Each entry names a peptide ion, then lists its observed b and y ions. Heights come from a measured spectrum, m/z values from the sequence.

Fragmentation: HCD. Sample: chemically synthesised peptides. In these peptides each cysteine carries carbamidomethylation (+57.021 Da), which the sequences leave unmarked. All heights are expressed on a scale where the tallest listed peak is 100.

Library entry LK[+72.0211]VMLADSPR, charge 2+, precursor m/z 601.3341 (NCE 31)
175.119 : 43 y1
272.172 : 10 y2
314.207 : 76 b2
359.204 : 29 y3
395.200 : 1 y7^2
413.276 : 22 b3
444.734 : 1 y8^2
474.231 : 7 y4
544.316 : 5 b4
544.792 : 4 y9^2
545.268 : 27 y5
657.400 : 1 b5
658.352 : 22 y6
728.438 : 1 b6
789.392 : 62 y7
888.461 : 100 y8
930.496 : 1 b8
1027.549 : 1 b9
1088.577 : 6 y9

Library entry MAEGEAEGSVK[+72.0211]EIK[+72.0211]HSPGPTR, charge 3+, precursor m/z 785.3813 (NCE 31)
175.119 : 21 y1
203.085 : 100 b2
264.150 : 2 y5^2
276.167 : 5 y2
332.127 : 28 b3
373.219 : 4 y3
376.196 : 3 y7^2
389.149 : 9 b4
430.241 : 6 y4
476.254 : 5 y8^2
518.192 : 9 b5
527.294 : 51 y5
532.796 : 5 y9^2
589.229 : 4 b6
597.317 : 5 y10^2
614.326 : 43 y6
697.375 : 17 y11^2
702.322 : 1 b13^2
718.271 : 2 b7
746.910 : 9 y12^2
751.385 : 35 y7
775.293 : 2 b8
790.426 : 9 y13^2
818.936 : 66 y14^2
862.325 : 1 b9
883.458 : 34 y15^2
914.425 : 1 b16^2
918.976 : 60 y16^2
951.501 : 28 y8
983.497 : 14 y17^2
1012.008 : 62 y18^2
1039.989 : 2 b19^2
1064.585 : 15 y9
1076.529 : 41 y19^2
1112.048 : 16 y20^2
1193.627 : 15 y10
1290.552 : 1 b12
1393.743 : 14 y11
1403.636 : 1 b13
1492.812 : 3 y12
1579.844 : 1 y13
1636.865 : 3 y14
1765.908 : 1 y15
1836.945 : 1 y16

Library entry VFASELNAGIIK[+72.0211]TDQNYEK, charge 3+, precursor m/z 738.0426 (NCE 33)
147.113 : 71 y1
247.144 : 36 b2
276.155 : 24 y2
318.181 : 25 b3
439.219 : 12 y3
553.262 : 19 y4
681.320 : 17 y5
761.383 : 19 b7
796.347 : 38 y6
889.441 : 18 b9
897.395 : 100 y7
1097.511 : 63 y8
1210.595 : 50 y9
1323.679 : 10 y10
1565.781 : 14 y13

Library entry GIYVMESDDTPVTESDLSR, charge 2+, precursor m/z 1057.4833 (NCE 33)
171.113 : 7 b2
175.119 : 28 y1
334.176 : 88 b3
375.235 : 25 y3
433.245 : 28 b4
577.294 : 34 y5
706.337 : 10 y6
807.384 : 22 y7
1003.505 : 100 y9
1104.553 : 49 y10
1219.580 : 34 y11
1334.607 : 29 y12
1421.639 : 61 y13
1550.682 : 34 y14
1681.722 : 48 y15

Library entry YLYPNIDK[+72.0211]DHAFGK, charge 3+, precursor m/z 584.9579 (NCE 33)
147.113 : 30 y1
204.134 : 33 y2
277.155 : 75 b2
351.203 : 31 y3
422.240 : 16 y4
440.218 : 21 b3
495.238 : 6 y8^2
551.780 : 8 y9^2
559.299 : 23 y5
608.801 : 20 y10^2
657.328 : 100 y11^2
674.326 : 15 y6
738.859 : 19 y12^2
989.469 : 52 y8
1102.553 : 29 y9
1216.596 : 32 y10
1313.648 : 8 y11